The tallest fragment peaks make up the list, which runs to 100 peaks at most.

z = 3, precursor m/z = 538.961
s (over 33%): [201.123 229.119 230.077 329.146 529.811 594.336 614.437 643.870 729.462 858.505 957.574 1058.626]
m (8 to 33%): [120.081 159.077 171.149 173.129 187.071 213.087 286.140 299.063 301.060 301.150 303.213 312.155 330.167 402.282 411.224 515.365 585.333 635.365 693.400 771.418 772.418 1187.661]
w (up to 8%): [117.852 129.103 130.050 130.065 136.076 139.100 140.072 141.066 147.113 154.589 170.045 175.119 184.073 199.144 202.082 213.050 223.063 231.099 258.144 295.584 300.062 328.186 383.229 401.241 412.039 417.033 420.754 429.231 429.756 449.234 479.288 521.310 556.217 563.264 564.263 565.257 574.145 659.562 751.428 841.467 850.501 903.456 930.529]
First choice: [+43.0058]-GEVVETVEDVIVRK
Chance of being right: 0.99
Lower-ranked matches: -
Modifications: carbamylation on the N-terminus; Molecular formula: C69H119N19O25; Intensity explained: 75%; Cleavages seen: 12 of 13; Neutral mass: 1613.861 Da
Assigned peaks: [(129.103, "y1-H2O"), (147.113, "y1"), (171.149, "internal VV-CO"), (173.129, "internal TV-CO"), (199.144, "internal VV"), (201.123, "internal TV"), (202.082, "a2"), (213.087, "internal ET-H2O"), (229.119, "internal EV"), (230.077, "b2"), (231.099, "internal ET"), (301.150, "a3"), (303.213, "y2"), (312.155, "internal VET-H2O"), (328.186, "internal EVV"), (329.146, "b3"), (330.167, "internal VET"), (402.282, "y3"), (420.754, "y7-H2O++"), (429.756, "y7++"), (479.288, "y8++"), (515.365, "y4"), (529.811, "y9++"), (585.333, "y10-H2O++"), (594.336, "y10++"), (614.437, "y5"), (643.870, "y11++"), (693.400, "y12++"), (729.462, "y6"), (858.505, "y7"), (957.574, "y8"), (1058.626, "y9"), (1187.661, "y10")]

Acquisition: The sample analysed here came from Homo sapiens. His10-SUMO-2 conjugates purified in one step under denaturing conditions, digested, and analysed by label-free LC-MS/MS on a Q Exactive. The sample: strain: U2OS; treatment: untreated; time: 0 h; extract: His10-SUMO-2 conjugate purification (denaturing). Proteins were cut into peptides with trypsin. Fragment ions were generated by HCD.